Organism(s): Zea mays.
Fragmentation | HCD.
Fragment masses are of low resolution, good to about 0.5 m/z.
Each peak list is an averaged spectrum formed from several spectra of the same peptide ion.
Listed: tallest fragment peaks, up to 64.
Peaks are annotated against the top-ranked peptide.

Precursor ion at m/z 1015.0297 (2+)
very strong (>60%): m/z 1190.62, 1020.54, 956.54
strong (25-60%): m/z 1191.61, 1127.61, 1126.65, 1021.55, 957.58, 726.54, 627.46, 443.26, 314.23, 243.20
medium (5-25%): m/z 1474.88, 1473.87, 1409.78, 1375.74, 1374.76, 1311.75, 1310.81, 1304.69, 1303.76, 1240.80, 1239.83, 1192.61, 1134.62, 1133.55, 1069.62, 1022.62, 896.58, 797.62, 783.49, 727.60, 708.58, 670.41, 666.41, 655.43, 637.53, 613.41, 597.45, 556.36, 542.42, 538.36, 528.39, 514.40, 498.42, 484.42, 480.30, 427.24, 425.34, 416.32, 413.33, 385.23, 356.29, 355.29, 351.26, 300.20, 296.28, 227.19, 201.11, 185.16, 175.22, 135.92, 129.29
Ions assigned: 351.26 is y3, 480.30 is y4, 666.41 is y6, 1020.54 is y9, 1133.55 is y10, 1190.62 is y11, 1303.76 is y12, 1374.76 is y13, 1473.87 is y14, 201.11 is b2, 314.23 is b3, 443.26 is b4, 556.36 is b5, 655.43 is b6, 726.54 is b7, 896.58 is b9, 296.28 is b3-18, 425.34 is b4-18, 538.36 is b5-18, 528.39 is a5, 627.46 is a6, 727.60 is b7 isotope, 1021.55 is y9 isotope, 1134.62 is y10 isotope, 1191.61 is y11 isotope, 1304.69 is y12 isotope, 1375.74 is y13 isotope, 1474.88 is y14 isotope
Candidates, best first:
1. EALEIVALGLPEQSVEGM[+15.9949]K [near certain]
Modified residues: oxidation on M18; Share of listed intensity explained: 51%; Residues the ladder does not order: E1-A2, P11-Q13, S14-V15, G17-K19